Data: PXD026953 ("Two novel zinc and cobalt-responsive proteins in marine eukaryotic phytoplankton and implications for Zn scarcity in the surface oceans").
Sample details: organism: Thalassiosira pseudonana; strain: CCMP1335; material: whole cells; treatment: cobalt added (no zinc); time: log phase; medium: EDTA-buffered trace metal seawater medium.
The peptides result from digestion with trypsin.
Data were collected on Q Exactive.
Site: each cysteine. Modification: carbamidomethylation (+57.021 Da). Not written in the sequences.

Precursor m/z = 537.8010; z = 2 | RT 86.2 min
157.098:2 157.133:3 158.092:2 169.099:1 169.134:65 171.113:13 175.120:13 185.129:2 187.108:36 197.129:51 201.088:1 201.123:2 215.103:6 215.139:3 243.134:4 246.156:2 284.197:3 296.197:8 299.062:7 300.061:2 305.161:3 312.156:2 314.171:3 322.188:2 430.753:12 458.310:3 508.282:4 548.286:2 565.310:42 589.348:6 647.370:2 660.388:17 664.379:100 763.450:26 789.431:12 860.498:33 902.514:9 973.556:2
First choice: DVPVVGSVFR
How sure: 0.99
Other contenders: none close
Monoisotopic mass: 1073.5869 Da
Share of listed intensity explained: 80%
Bond coverage: 6 of 9
Observed mass: 1073.587 Da
Peaks accounted for: 157.098 int(VG); 158.092 y1-NH3; 169.134 int(VP-CO); 175.120 y1; 187.108 a2; 197.129 int(VP); 215.103 b2; 296.197 int(VPV); 305.161 y2-NH3; 312.156 b3; 322.188 y2; 430.753 y8++; 548.286 y5-NH3; 565.310 y5; 664.379 y6; 763.450 y7; 860.498 y8
Likely interfering peptide: VALEAMVLAR/2 at m/z 536.81, with 171.113 b2; 246.156 y2; 284.197 b3; 458.310 y4; 589.348 y5; 660.388 y6; 789.431 y7; 902.514 y8; 973.556 y9